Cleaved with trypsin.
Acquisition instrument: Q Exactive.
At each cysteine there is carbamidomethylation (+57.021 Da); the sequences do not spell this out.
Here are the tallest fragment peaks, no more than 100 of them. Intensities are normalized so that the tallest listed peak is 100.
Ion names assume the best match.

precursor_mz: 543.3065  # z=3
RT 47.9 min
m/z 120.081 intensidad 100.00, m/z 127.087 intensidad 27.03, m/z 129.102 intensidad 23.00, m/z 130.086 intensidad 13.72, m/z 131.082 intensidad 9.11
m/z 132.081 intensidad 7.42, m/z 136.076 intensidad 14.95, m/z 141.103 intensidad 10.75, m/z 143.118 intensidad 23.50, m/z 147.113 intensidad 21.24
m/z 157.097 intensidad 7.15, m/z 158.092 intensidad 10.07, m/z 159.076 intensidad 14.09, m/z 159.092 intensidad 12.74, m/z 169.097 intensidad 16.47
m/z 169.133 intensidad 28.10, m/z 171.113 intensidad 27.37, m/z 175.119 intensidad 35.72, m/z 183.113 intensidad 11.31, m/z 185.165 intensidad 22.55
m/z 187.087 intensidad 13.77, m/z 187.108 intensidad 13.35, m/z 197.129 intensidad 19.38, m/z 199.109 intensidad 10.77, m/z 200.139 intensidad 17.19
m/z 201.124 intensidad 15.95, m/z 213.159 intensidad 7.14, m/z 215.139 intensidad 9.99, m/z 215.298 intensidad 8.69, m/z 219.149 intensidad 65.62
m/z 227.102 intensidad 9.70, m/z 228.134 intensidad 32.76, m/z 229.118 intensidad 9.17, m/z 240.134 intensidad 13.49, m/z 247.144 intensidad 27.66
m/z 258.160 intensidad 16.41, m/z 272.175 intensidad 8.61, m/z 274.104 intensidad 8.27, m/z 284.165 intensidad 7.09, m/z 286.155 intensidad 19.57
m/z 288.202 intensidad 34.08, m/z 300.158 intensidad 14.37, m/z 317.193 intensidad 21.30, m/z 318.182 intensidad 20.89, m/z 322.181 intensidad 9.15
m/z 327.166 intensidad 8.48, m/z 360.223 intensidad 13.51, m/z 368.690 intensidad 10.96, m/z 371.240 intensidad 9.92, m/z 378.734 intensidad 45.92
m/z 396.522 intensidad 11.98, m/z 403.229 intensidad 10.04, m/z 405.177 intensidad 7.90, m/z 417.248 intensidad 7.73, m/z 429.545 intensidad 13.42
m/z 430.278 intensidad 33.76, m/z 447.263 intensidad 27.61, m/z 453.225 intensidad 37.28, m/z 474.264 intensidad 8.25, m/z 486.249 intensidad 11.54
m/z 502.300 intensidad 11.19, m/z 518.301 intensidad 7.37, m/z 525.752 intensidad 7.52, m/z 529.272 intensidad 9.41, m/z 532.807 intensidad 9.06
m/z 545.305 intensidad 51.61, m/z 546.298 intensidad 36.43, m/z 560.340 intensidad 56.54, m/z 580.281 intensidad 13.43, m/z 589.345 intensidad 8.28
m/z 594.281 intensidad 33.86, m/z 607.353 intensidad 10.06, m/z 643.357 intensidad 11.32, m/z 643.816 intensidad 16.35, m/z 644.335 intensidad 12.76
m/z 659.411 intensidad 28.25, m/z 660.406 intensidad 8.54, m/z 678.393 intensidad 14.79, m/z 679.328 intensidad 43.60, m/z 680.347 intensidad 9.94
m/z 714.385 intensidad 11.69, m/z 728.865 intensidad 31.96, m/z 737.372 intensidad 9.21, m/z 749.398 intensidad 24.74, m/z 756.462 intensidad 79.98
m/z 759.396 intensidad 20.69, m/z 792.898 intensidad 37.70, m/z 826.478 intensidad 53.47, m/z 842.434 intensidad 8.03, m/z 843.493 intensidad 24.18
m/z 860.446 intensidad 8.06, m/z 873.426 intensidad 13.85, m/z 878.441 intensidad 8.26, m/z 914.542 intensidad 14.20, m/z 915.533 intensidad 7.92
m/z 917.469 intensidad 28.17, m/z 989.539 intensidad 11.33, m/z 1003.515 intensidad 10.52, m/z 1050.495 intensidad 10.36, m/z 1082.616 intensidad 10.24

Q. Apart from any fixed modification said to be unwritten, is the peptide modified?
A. No modification to report.

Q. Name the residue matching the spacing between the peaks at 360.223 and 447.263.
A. Gap: 87.040 | Match: serine (S) | Residue mass: 87.032

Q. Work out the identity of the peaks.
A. 147.113 y1; 360.223 y4; 447.263 y5; 560.340 y6; 659.411 y7; 756.462 y8; 378.734 y8²⁺; 843.493 y9; 914.542 y10; 1082.616 y12; 247.144 b2; 318.182 b3; 417.248 b4; 546.298 b5; 643.357 b6; 714.385 b7; 129.102 y1-H2O; 130.086 y1-NH3; 826.478 y9-NH3; 532.807 y12-H2O²⁺; 219.149 a2; 518.301 a5; 240.134 internal PAA; 300.158 internal AVE; 327.166 internal PAAS; 120.081 F immonium

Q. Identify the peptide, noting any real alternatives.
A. FVAVEPAASPVLSGGVK
ID confidence: secure, 99%

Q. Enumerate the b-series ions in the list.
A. b2, b3, b4, b5, b6 and b7.

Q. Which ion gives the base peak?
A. The m/z 120.081 peak is F immonium, meaning the immonium ion of phenylalanine.